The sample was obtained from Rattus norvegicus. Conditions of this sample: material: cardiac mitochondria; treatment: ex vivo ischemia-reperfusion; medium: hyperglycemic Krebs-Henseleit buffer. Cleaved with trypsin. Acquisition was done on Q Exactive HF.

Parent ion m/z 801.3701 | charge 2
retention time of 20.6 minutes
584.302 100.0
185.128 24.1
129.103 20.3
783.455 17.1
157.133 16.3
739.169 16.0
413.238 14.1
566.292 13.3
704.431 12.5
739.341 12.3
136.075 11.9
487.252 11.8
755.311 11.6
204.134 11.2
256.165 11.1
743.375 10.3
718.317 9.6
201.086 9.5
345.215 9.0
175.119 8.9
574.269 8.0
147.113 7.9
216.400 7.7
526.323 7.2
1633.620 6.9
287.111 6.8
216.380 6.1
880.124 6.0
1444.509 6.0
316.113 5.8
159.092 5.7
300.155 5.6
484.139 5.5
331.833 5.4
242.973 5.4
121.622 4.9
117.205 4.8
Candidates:
* ALAEDSDSAGTPPGEGK, 90%
Modified residues: none
Molecular formula: C65H104N18O29
Calculated monoisotopic mass: 1600.7217 Da
Intensity explained: 51%
Protein: Heat shock protein beta-3 (Hspb3, G3V7G6)
Protein positions: 54-70
Measured neutral mass: 1600.726 Da
Residues whose order the peaks leave open: A1-L2, E4-T11, P13-E15
Peak assignments:
ion	m/z
y1-H2O	129.103
y1	147.113
a2	157.133
b2	185.128
int. AE	201.086
y2	204.134
b3	256.165
int. AED	316.113
y5	487.252
y6-H2O	566.292
y6	584.302